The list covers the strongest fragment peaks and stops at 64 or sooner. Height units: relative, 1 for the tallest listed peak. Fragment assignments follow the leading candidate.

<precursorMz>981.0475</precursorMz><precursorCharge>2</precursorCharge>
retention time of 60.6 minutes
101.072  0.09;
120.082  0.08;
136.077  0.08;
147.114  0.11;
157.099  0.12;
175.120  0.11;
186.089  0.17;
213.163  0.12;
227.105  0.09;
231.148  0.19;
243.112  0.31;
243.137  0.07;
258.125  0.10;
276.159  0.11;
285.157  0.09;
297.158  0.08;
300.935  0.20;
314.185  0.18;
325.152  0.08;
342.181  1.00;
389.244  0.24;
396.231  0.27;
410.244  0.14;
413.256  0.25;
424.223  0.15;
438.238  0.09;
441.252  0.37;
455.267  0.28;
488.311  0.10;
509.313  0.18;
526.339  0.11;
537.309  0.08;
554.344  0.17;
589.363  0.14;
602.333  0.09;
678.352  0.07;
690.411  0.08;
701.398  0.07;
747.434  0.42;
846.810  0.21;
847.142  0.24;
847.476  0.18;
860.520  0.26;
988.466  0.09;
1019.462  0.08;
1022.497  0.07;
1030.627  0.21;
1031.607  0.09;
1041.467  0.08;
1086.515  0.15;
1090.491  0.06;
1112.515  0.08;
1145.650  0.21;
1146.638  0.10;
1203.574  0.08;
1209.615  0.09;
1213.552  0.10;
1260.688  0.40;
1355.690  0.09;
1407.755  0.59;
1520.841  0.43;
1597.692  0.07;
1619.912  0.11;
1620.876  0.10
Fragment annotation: 147.11 [y1 +K] | 276.16 [y2 +E] | 389.24 [y3 +L] | 488.31 [y4 +V] | 589.36 [y5 +T] | 690.41 [y6 +T] | 747.43 [y7 +G] | 860.52 [y8 +L] | 1030.63 [y10 +GL] | 1145.65 [y11 +D] | 1260.69 [y12 +D] | 1407.76 [y13 +F] | 1520.84 [y14 +L] | 1619.91 [y15 +V] | 157.10 [b2 +VG] | 342.18 [b4 +GQ] | 441.25 [b5 +V] | 325.15 [b4-NH3] | 424.22 [b5-NH3] | 537.31 [b6-NH3] | 1355.69 [b14-NH3] | 314.19 [a4] | 413.26 [a5] | 186.09 [int GQ] | 213.16 [int VL] | 243.11 [int GGQ] | 243.14 [int LE] | 285.16 [int GQV] | 101.07 [Imm-Q] | 120.08 [Imm-F]
Likeliest peptide: VGGQVLFDDGLLGTTVLEK 0.99
Elemental formula: C88H145N21O29
Calculated mass: 1960.0517 Da
Cleavages seen: 15 of 18
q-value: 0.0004
Organism: Leuconostoc gelidum
Termini: one end was not made by the enzyme
Residues the ladder does not order: V1-G2, G3-Q4, G10-L11

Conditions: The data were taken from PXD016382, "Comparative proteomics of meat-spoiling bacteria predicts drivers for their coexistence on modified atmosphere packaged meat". Sample details: material: bacterial cells; medium: meat simulation medium; time: exponential growth phase. Enzyme: trypsin. Recorded with HCD fragmentation (instrument: Q Exactive HF-X).